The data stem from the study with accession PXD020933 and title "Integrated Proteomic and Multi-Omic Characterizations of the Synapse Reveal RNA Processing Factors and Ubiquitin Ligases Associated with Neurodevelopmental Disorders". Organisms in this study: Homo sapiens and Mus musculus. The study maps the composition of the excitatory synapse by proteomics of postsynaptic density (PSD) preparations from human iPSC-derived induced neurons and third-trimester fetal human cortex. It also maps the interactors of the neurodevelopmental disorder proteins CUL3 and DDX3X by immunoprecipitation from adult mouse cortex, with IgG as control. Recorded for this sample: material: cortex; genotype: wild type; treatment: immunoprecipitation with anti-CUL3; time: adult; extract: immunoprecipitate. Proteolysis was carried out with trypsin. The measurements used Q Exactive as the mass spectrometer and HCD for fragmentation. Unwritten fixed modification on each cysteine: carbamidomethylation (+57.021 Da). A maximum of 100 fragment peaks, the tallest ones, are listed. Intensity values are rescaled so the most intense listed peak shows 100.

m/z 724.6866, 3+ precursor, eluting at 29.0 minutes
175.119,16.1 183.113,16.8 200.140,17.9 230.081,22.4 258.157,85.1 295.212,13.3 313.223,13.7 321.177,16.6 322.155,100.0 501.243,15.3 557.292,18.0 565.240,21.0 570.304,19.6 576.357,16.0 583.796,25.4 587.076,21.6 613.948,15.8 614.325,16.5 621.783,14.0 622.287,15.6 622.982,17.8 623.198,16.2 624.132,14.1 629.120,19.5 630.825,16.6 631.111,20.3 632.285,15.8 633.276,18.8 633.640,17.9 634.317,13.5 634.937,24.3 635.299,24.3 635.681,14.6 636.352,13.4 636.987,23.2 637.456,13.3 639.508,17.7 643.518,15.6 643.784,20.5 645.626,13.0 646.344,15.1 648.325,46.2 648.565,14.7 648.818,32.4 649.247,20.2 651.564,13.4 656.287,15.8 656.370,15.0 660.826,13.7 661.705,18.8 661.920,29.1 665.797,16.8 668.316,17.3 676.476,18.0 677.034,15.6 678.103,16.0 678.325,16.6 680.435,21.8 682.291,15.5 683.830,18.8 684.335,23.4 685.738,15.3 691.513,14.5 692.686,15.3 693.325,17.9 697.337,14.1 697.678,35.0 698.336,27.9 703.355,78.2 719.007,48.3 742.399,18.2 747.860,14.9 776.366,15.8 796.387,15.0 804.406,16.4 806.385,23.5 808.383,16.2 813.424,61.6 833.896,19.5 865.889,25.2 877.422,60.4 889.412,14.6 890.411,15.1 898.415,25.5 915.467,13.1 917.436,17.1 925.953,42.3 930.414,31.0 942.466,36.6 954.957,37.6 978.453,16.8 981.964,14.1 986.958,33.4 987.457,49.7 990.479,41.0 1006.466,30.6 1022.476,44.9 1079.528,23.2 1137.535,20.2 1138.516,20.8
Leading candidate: KALEDETKNHEAQIQDM(ox)R [very strong]
PTMs: oxidation on M17
Chemical formula: C88H146N28O34S
Calculated monoisotopic mass: 2171.0277 Da
Explained intensity: 56%
Protein match: Myosin-10 (Myh10, Q61879)
Protein positions: 1181-1198
Taxon: Mus musculus
Observed mass: 2171.038 Da
Residues whose order the peaks leave open: E6-T7, N9-H10, Q15-D16
Peak identities: [(175.119, "y1+"), (183.113, "b2-NH3+"), (200.140, "b2+"), (258.157, "y2-CH4SO+"), (295.212, "b3-H2O+"), (313.223, "b3+"), (322.155, "y2+"), (501.243, "y4-CH4SO+"), (557.292, "b5+"), (565.240, "y4+"), (583.796, "b10++"), (614.325, "y5-CH4SO+"), (648.325, "b11++"), (668.316, "b6-H2O+"), (678.325, "y5+"), (683.830, "b12++"), (684.335, "y11-H2O++"), (693.325, "y11++"), (703.355, "p-CH4SO+++"), (719.007, "p-NH3+++"), (747.860, "b13++"), (804.406, "b14++"), (806.385, "y6+"), (808.383, "y13++"), (813.424, "y7-CH4SO+"), (833.896, "y14-CH4SO++"), (865.889, "y14++"), (877.422, "y7+"), (898.415, "y15-CH4SO++"), (915.467, "b8+"), (917.436, "b16-NH3++"), (925.953, "b16++"), (930.414, "y15++"), (942.466, "y8-CH4SO+"), (954.957, "y16-CH4SO++"), (978.453, "y16-NH3++"), (986.958, "y16++"), (987.457, "y16++ isotope"), (990.479, "y17-CH4SO++"), (1006.466, "y8+"), (1022.476, "y17++"), (1079.528, "y9-CH4SO+")]